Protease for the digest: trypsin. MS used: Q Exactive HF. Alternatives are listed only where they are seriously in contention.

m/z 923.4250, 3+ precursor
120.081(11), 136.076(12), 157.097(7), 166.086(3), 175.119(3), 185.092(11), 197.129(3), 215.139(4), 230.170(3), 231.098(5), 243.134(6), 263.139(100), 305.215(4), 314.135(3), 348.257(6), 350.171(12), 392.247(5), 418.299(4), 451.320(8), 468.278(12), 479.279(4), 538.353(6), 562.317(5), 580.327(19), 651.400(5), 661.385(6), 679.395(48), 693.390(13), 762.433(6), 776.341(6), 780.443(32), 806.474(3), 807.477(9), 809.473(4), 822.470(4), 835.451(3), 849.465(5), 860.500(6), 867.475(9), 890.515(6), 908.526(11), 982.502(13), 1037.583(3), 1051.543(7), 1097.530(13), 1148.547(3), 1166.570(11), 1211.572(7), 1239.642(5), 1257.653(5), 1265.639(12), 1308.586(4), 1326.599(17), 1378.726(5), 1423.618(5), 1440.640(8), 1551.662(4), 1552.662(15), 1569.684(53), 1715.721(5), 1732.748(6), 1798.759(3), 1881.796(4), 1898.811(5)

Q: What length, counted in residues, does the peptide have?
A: A total of 22 residues.

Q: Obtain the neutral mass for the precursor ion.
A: 2767.253 Da, calculated as (m/z − 1.00728) × 3.

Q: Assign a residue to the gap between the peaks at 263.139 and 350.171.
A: The residue mass of serine (S) is 87.032, which matches the gap of 87.032.

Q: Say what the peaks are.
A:
mz,ion
166.09,y1 +F
263.14,y2 +P
350.17,y3 +S
392.25,b1 +(+304.21)-S
479.28,b2 +S
580.33,b3 +T
679.40,b4 +V
780.44,b5 +T
867.48,b6 +S
982.50,b7 +D
1097.53,b8 +D
1211.57,b9 +N
1326.60,b10 +D
1440.64,b11 +N
1569.68,b12 +E
1732.75,b13 +Y
562.32,b3-18
661.39,b4-18
762.43,b5-18
849.47,b6-18
1308.59,b10-18
1423.62,b11-17
1551.66,b12-18
1552.66,b12-17
1715.72,b13-17
651.40,a4
157.10,SP-28 internal
185.09,SP internal
215.14,EL-28 internal
231.10,TE internal
243.13,EL internal
120.08,imm(F)
136.08,imm(Y)
305.22,whole tag

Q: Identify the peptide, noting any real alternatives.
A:
1. (+304.21)-SSTVTSDDNDNEYTTELELSPF: 99%